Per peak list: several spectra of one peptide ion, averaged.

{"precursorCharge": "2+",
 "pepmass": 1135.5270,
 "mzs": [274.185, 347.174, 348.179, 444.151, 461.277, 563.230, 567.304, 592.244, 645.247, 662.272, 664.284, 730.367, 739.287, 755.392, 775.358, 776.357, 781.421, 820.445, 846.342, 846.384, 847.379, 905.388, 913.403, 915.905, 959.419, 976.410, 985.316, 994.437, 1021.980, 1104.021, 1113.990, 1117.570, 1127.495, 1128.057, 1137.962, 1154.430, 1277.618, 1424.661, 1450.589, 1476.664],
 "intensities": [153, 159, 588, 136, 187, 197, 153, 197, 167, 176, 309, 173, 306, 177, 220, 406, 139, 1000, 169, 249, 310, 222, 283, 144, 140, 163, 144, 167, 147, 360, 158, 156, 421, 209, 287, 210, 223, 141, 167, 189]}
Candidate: ENAEFALAM(ox)C(cam)PAEPYVLSGGK
Confidence in the match: 90%
Mods: oxidation on M9 and carbamidomethylation on C10; Molecular formula: C99H152N24O33S2; Cleavages seen: 9 of 20; Residues the ladder does not order: E1-E4, F5-A6, P11-E13, P14-V16, S18-K21
Ions assigned: {"348.179": "y4", "461.277": "y5", "820.445": "y8", "1117.570": "y11", "1277.618": "y12", "1424.661": "y13", "444.151": "b4", "662.272": "b6", "775.358": "b7", "846.384": "b8", "1450.589": "b13", "645.247": "b6-NH3", "976.410": "b9-NH3"}

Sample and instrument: organism=Zea mays. Dissociation method: CID.